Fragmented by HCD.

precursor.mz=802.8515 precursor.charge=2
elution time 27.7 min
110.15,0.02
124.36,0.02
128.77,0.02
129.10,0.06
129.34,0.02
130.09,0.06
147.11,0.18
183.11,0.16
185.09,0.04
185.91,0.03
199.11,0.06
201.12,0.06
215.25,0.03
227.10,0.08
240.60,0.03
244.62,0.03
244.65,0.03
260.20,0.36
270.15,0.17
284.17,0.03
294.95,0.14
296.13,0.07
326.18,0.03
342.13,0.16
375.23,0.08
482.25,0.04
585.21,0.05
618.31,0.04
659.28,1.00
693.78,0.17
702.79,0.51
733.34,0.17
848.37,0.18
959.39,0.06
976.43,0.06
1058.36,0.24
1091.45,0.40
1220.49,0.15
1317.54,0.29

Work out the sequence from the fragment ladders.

The precursor, m/z 802.8515 with charge state 2+, has neutral mass 1603.688 Da.

For the y series, read from the C-terminus and start from water plus a proton (19.018):
y1 147.11: +128.09 = K
y2 260.20: +113.09 = L/I
y3 375.23: +115.03 = D
y5 618.31: +243.08 = possibly D + Q, or E + N
y6 733.34: +115.03 = D
y7 848.37: +115.03 = D
y8 976.43: +128.06 = Q
y9 1091.45: +115.02 = D
y10 1220.49: +129.04 = E
y11 1317.54: +97.05 = P
What is left from the last y ion to MH+: 287.16 = possibly M + R

Together the steps give {287.16}PEDQDD{243.08}DLK, with each open stretch written as its mass. Any L could be I.

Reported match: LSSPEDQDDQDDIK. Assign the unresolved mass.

LSS accounts for the 287.16 gap (calc. 287.148).
QD accounts for the 243.08 gap (calc. 243.086).
The peptide's calculated mass is 1603.685 Da.

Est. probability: 0.99
Annotated peaks:
* 659.28 = y11^2
* 702.79 = y12^2
* 1091.45 = y9
* 260.20 = y2
* 1317.54 = y11
* 848.37 = y7
* 147.11 = y1
* 693.78 = y12-H2O^2
* 733.34 = y6
* 270.15 = b3-H2O
* 183.11 = b2-H2O
* 342.13 = internal PED
* 1220.49 = y10
* 227.10 = internal PE
* 375.23 = y3
* 129.10 = y1-H2O
* 959.39 = y8-NH3
* 199.11 = internal PE-CO
* 130.09 = y1-NH3
* 976.43 = y8
* 201.12 = b2
* 618.31 = y5
* 185.09 = internal SP